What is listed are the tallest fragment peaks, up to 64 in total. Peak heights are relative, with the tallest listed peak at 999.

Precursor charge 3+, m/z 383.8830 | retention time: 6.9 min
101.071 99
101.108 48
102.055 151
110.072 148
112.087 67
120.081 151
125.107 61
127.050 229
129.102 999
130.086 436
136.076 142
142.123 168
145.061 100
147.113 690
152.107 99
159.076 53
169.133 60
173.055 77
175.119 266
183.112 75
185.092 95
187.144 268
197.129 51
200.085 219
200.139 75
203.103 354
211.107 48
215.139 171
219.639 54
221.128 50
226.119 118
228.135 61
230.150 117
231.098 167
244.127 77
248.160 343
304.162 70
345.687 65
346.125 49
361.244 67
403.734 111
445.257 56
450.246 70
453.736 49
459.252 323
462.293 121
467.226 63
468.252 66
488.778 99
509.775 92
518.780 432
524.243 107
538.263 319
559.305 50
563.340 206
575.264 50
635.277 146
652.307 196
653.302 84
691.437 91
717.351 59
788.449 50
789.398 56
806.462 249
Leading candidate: LTEDKTTLTK (0.99)
Modified residues: none | Calculated monoisotopic mass: 1148.6289 Da | Explained intensity: 60% | Taxon: Homo sapiens | Observed mass: 1148.627 Da | Stretches of unproven order: none
Annotation: y1-H2O at 129.102 | y1 at 147.113 | y1-NH3 at 130.086 | y9++ at 518.780 | TT internal at 203.103 | y2 at 248.160 | y8-H2O++ at 459.252 | a2 at 187.144 | y7 at 806.462 | y5 at 563.340 | b2 at 215.139 | TE internal at 231.098 | imm E at 102.055 | y4 at 462.293 | y2-H2O at 230.150 | y7++ at 403.734 | TT-H2O internal at 185.092 | y9-H2O++ at 509.775 | y6 at 691.437 | DK internal at 244.127 | y3 at 361.244 | y8++ at 468.252 | b7 at 789.398 | b2-H2O at 197.129 | y7-H2O at 788.449 | TED internal at 346.125 | imm K at 101.108

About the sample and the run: This sample is of Homo sapiens origin. Experimental condition: material: ejaculated spermatozoa. Proteolysis: trypsin. Acquired with HCD fragmentation.